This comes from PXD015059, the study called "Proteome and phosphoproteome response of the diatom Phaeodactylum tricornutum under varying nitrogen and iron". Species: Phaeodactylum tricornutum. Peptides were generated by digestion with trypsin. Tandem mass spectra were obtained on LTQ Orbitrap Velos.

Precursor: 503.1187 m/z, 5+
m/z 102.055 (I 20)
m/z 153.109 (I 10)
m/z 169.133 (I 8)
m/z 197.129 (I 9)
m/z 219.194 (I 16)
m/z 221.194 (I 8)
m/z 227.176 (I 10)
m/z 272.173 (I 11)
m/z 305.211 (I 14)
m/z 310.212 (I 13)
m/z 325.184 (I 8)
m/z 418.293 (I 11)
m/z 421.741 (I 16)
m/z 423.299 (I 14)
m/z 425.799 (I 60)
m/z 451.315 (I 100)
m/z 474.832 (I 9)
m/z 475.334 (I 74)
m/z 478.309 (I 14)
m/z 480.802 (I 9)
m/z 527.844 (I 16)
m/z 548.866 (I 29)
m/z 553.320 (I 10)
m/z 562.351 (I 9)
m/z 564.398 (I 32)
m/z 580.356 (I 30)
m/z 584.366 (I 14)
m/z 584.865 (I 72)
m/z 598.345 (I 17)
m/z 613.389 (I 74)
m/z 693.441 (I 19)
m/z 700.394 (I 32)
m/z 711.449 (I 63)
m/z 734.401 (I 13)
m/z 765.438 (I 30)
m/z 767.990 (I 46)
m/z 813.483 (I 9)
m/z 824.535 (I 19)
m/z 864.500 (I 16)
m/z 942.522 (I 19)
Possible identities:
  [iTRAQ8plex]-LK[iTRAQ8plex]VFEPVLIVGQEK[iTRAQ8plex]	0.99
Modified residues: an iTRAQ 8-plex tag on the N-terminus, an iTRAQ 8-plex tag on K2 and an iTRAQ 8-plex tag on K14
Explained intensity: 63%
Backbone bonds with an ion: 11 of 13
From protein: 40S ribosomal protein S16 (PHATRDRAFT_17519, B7FPK3)
Position in protein: 46-59
Observed mass: 2510.557 Da
Fragment assignments:
ion	m/z
Imm-E	102.06
int. PV-CO	169.13
int. PV	197.13
int. LI	227.18
intact tag	305.21
int. PVL	310.21
b(1)	418.29
b(2)++	425.80
y(1)	451.32
b(3)++	475.33
b(4)++	548.87
y(2)-H2O	562.35
y(2)	580.36
b(5)++	613.39
b(7)++	711.45
y(4)	765.44
b(8)++	767.99
b(9)++	824.54
y(5)	864.50